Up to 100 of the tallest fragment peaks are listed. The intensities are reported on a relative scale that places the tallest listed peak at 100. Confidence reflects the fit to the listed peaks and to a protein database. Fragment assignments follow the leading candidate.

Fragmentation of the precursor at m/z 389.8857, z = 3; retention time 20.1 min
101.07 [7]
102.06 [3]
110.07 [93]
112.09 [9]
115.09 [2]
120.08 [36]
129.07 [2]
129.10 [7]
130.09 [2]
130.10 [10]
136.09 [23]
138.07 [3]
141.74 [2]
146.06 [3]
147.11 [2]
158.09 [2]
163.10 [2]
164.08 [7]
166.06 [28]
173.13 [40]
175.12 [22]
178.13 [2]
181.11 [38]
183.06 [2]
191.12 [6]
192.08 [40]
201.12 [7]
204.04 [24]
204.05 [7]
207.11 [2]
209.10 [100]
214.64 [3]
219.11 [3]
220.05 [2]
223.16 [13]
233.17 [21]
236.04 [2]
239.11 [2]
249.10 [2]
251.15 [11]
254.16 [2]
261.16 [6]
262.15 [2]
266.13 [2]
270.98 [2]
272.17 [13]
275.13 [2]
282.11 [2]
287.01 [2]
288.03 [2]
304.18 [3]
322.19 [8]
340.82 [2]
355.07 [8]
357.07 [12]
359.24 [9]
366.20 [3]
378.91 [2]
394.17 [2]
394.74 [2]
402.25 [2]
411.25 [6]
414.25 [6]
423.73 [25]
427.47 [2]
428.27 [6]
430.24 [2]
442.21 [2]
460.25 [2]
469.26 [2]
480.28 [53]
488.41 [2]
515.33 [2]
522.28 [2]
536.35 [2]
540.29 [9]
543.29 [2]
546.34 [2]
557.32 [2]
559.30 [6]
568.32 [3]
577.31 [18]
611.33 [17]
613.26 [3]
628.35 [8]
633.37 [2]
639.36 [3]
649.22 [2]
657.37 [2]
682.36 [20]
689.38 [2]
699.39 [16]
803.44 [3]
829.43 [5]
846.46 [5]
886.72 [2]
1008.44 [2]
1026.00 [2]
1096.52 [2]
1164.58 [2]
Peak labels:
102.06	E immonium
110.07	H immonium
112.09	R-NH3 immonium
120.08	F immonium
158.09	y1-NH3
175.12	y1
181.11	a2
191.12	int. FA-CO
209.10	b2
214.64	y3++
219.11	int. FA
223.16	int. HL-CO
233.17	int. LF-CO
251.15	int. HL
254.16	y2-H2O
261.16	int. LF
272.17	y2
304.18	b3-H2O
322.19	b3
366.20	y9+++
411.25	y3-NH3
423.73	y7++
428.27	y3
469.26	b4
480.28	y8++
522.28	b5-H2O
540.29	b5
557.32	y4
611.33	b6
628.35	y5
682.36	y6-NH3
699.39	y6
829.43	y7-NH3
846.46	y7
Match: AHLFAAERPR, probability 99%
Modified residues: none; Molecular formula: C52H82N18O13; Monoisotopic mass: 1166.6309 Da; Intensity explained: 62%; Bonds covered: 9 of 9; Protein match: T-box transcription factor TBX3 (TBX3, O15119); Residues: 414-423; Residues the ladder does not order: none

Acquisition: Derived from Homo sapiens. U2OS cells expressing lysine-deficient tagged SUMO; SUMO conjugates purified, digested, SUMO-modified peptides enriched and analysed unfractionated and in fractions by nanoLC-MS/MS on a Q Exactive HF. Proteins were subjected to digestion with trypsin. Ion dissociation was performed by HCD.